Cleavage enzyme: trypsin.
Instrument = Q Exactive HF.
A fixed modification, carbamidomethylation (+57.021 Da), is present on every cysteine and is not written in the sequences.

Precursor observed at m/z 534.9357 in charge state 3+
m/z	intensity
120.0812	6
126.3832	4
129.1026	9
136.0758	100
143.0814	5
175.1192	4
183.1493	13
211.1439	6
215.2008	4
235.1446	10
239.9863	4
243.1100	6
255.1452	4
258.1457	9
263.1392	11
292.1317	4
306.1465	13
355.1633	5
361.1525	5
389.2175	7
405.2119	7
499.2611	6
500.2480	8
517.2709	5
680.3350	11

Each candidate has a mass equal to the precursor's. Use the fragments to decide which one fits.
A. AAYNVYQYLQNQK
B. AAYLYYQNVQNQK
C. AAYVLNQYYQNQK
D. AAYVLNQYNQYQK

C
The matched b and y ions number 4 for A, 4 for B, 6 for C and 4 for D.

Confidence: 99%
Peak labels:
  129.1026 y1-H2O
  136.0758 Y immonium
  143.0814 b2
  235.1446 YV-CO internal
  243.1100 NQ internal
  258.1457 y2-NH3
  263.1392 YV internal
  306.1465 b3
  389.2175 y3
  405.2119 b4
  499.2611 y4-H2O
  500.2480 y4-NH3
  517.2709 y4
  680.3350 y5